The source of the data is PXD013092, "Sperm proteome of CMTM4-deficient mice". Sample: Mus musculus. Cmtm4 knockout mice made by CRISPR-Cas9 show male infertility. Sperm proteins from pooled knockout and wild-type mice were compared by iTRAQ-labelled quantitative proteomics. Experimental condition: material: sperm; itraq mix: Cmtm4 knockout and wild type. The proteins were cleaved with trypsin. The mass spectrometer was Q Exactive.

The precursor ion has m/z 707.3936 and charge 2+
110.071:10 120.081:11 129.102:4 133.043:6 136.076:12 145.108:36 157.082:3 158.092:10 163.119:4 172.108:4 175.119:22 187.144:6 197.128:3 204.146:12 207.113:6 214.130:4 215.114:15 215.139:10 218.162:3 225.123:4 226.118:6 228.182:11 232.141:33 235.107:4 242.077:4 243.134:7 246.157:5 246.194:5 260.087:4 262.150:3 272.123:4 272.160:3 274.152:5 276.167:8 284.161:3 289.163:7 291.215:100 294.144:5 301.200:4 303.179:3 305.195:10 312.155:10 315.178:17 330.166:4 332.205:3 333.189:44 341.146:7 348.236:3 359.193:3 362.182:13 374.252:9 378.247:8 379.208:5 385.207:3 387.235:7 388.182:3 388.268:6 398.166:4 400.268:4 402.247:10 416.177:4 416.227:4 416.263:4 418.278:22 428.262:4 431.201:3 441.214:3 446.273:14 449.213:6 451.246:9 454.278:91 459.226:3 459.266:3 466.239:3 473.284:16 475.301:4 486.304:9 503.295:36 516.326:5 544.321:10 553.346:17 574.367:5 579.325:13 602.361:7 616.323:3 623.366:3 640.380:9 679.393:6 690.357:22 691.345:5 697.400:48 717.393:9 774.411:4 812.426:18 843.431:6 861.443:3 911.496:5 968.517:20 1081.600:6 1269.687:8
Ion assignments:
- y1 +K(itraq4), 291.215
- y2 +Y, 454.278
- y3 +V, 553.346
- y4 +S, 640.380
- y5 +G, 697.400
- y6 +D, 812.426
- y7 +V, 911.496
- y8 +G, 968.517
- y9 +I, 1081.600
- b1 +(itraq4)-S, 232.141
- b2 +T, 333.189
- b3 +I, 446.273
- b4 +G, 503.295
- b5 +V, 602.361
- b6 +D, 717.393
- b7 +G, 774.411
- b8 +S, 861.443
- y5-H2O, 679.393
- b2-H2O, 315.178
- b3-H2O, 428.262
- b8-H2O, 843.431
- a1, 204.146
- a2, 305.195
- a3, 418.278
- a4, 475.301
- a5, 574.367
- int TI-CO, 187.144
- int TI-H2O, 197.128
- int TI, 215.139
- int DGS-H2O, 242.077
- int DGS, 260.087
- int GVD, 272.123
- int TIG, 272.160
- int IGVD, 385.207
- imm(Y), 136.076
- whole tag, 145.108
Peptide call: (itraq4)-STIGVDGSVYK(itraq4), 0.99
Molecular formula: C57[13C]6H104N14[15N]2O20
Calculated monoisotopic mass: 1412.7755 Da
Bond coverage: 10 of 10
Protein's organism: Mus musculus